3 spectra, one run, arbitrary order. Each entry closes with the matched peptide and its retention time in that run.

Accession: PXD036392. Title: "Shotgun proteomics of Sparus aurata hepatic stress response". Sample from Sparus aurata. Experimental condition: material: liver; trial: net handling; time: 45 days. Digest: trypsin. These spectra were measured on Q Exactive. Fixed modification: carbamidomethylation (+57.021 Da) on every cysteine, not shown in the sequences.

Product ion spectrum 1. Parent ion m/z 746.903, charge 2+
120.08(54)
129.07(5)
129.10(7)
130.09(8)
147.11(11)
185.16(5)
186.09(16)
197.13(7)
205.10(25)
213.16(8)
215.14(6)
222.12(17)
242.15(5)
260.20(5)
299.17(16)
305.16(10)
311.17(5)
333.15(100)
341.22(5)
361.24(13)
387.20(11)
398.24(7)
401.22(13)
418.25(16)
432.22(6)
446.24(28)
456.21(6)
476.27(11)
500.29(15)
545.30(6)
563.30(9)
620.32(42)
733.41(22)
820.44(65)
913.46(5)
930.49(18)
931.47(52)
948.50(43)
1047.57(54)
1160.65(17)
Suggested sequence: FGQLVQSLGSDTLK (prob. 99%)
Assignments:
120.08 → Imm-F
129.10 → y(1)-H2O+
130.09 → y(1)-NH3+
147.11 → y(1)+
185.16 → LV-CO internal
186.09 → GQ internal
197.13 → TL-H2O internal
205.10 → b(2)+
213.16 → LV internal
215.14 → TL internal
242.15 → QL internal
260.20 → y(2)+
299.17 → GQL internal
305.16 → a(3)+
333.15 → b(3)+
341.22 → QLV internal
361.24 → y(3)+
398.24 → GQLV internal
418.25 → a(4)+
446.24 → b(4)+
476.27 → y(4)+
545.30 → b(5)+
563.30 → y(5)+
620.32 → y(6)+
733.41 → y(7)+
820.44 → y(8)+
931.47 → y(9)-NH3+
948.50 → y(9)+
1047.57 → y(10)+
1160.65 → y(11)+
Recorded at 93.1 min

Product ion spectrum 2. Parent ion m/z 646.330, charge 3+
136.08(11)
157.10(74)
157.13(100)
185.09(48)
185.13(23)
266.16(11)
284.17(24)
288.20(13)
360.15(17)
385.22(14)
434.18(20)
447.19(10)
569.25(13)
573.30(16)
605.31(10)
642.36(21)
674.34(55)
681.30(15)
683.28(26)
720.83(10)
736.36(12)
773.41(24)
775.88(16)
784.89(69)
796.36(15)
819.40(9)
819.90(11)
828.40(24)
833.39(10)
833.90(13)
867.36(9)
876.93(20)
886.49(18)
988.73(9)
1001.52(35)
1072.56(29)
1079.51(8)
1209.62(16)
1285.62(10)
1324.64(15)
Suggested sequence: AIPSPFDHADLVTSTTHK (prob. 99%)
Assignments:
157.10 → PS-CO internal
157.13 → a(2)+
185.09 → PS internal
185.13 → b(2)+
266.16 → y(2)-H2O+
284.17 → y(2)+
360.15 → PFD internal
385.22 → y(3)+
447.19 → SPFD internal
573.30 → y(5)+
605.31 → y(11)++
674.34 → y(6)+
681.30 → PSPFDH internal
683.28 → PFDHAD internal
736.36 → y(13)++
773.41 → y(7)+
775.88 → y(14)-H2O++
784.89 → y(14)++
819.40 → y(15)-H2O++
819.90 → y(15)-H2O++ iso1
828.40 → y(15)++
876.93 → y(16)++
886.49 → y(8)+
1001.52 → y(9)+
1072.56 → y(10)+
1209.62 → y(11)+
1324.64 → y(12)+
Recorded at 71.8 min

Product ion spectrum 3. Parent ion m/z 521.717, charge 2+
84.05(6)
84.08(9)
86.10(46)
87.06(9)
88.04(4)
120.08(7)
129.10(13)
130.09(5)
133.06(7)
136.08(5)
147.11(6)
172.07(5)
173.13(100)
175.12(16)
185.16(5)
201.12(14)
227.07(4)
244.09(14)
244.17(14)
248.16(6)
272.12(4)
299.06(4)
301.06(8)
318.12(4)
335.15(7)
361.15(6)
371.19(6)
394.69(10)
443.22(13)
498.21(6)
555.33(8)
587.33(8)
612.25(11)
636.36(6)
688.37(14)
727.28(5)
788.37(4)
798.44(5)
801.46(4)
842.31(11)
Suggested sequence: SLDDNYCR (prob. 99%)
Assignments:
86.10 → Imm-L/I
87.06 → Imm-N
88.04 → Imm-D
136.08 → Imm-Y
173.13 → a(2)+
175.12 → y(1)+
201.12 → b(2)+
318.12 → y(2)-NH3+
335.15 → y(2)+
498.21 → y(3)+
612.25 → y(4)+
727.28 → y(5)+
842.31 → y(6)+
Recorded at 26.0 min